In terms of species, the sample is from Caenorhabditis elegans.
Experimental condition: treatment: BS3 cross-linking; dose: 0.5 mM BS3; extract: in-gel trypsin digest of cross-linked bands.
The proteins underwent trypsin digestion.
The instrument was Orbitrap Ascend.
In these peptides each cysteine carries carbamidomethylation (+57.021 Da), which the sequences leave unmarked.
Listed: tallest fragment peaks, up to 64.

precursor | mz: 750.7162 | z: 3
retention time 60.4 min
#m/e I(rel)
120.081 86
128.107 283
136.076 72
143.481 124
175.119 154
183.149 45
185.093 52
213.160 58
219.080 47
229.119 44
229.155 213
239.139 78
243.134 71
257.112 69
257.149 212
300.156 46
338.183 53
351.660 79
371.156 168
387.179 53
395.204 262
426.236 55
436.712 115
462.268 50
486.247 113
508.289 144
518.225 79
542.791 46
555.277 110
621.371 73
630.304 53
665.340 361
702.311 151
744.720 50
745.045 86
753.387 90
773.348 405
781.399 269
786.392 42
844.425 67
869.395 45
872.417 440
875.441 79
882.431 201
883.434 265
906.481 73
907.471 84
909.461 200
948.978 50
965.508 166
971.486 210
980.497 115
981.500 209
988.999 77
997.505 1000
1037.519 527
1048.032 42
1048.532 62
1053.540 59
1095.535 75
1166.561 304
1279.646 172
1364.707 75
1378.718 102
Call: [Delta:H(2)C(2)]-ASIQEM[Oxidation]AVVLEGAQCIIGYR
Estimated probability: 70%
Alternative assignments: none
Observed mass: 2249.127 Da
Ions assigned: 136.08 Y immonium | 175.12 y1 | 185.09 b2 | 213.16 int. VL | 219.08 int. M[Oxidation]A | 243.13 int. LE | 300.16 int. LEG | 338.18 y2 | 395.20 y3 | 426.24 b4 | 508.29 y4 | 518.23 int. IQEM[Oxidation] | 555.28 b5 | 621.37 y5 | 702.31 b6 | 745.05 p-NH3+++ | 773.35 b7 | 781.40 y6 | 844.43 a8 | 872.42 b8 | 909.46 y7 | 971.49 b9 | 980.50 y8 | 1037.52 y9 | 1166.56 y10 | 1279.65 y11 | 1378.72 y12